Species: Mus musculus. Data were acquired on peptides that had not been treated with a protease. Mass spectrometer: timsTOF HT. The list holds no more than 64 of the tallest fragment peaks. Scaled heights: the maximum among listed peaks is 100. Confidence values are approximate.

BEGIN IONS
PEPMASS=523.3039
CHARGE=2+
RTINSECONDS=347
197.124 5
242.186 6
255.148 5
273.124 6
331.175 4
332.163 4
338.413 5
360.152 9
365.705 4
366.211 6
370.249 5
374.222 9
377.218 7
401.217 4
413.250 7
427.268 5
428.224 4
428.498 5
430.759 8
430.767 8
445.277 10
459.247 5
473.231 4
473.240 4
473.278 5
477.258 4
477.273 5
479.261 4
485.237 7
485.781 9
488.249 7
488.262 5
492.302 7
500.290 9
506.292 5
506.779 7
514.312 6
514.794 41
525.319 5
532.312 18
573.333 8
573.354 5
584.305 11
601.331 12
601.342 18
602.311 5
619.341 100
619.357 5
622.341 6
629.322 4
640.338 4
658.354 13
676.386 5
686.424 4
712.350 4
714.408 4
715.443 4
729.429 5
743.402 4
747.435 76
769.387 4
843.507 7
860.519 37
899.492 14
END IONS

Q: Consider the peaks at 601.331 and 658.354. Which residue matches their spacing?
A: Delta = 57.023; match: glycine (G) (residue mass 57.021).

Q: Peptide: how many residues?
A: It contains 10 residues.

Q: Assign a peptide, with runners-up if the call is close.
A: GQLKSSGQLK [firm, 99%]

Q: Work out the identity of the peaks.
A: [(445.277, "y4"), (532.312, "y5"), (619.341, "y6"), (747.435, "y7"), (374.222, "y7++"), (860.519, "y8"), (430.767, "y8++"), (427.268, "b4"), (601.331, "b6"), (658.354, "b7"), (899.492, "b9"), (242.186, "y2-H2O"), (602.311, "y6-NH3"), (729.429, "y7-H2O"), (365.705, "y7-NH3++"), (485.781, "y9-H2O++"), (584.305, "b6-NH3"), (640.338, "b7-H2O"), (769.387, "b8-NH3"), (573.333, "a6"), (514.794, "prec-NH3++"), (360.152, "int. SSGQ")]

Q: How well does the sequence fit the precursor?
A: We calculate m/z 523.3037, so the error is +0.5 ppm.

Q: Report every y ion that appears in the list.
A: y4, y5, y6, y7 and y8.